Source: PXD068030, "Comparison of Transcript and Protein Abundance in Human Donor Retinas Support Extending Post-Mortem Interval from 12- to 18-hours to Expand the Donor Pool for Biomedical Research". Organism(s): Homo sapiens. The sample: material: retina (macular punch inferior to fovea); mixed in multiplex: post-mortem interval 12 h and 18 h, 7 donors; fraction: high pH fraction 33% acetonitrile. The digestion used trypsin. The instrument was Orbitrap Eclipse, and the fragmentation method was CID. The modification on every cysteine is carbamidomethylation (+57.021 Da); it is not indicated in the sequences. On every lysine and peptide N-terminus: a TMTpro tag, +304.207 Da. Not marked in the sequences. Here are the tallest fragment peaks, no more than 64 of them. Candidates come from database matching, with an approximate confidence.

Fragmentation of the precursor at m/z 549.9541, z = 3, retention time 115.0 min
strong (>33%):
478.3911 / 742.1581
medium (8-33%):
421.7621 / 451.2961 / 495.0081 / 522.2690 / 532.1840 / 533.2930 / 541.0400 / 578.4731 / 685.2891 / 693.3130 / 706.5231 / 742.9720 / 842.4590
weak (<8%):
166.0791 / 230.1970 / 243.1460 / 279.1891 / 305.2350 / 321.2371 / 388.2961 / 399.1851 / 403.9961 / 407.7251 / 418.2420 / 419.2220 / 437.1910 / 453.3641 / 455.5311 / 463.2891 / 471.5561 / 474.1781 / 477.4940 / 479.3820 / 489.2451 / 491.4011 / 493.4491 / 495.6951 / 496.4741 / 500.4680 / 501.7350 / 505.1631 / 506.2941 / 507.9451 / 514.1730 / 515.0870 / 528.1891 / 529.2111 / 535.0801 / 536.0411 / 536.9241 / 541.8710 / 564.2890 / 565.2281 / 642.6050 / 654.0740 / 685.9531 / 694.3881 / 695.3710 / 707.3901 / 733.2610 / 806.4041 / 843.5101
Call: WFGFLEAQQAF (70%)
Peaks accounted for:
564.29	y5
693.31	y6
806.40	y7
695.37	b3
842.46	b4
463.29	a1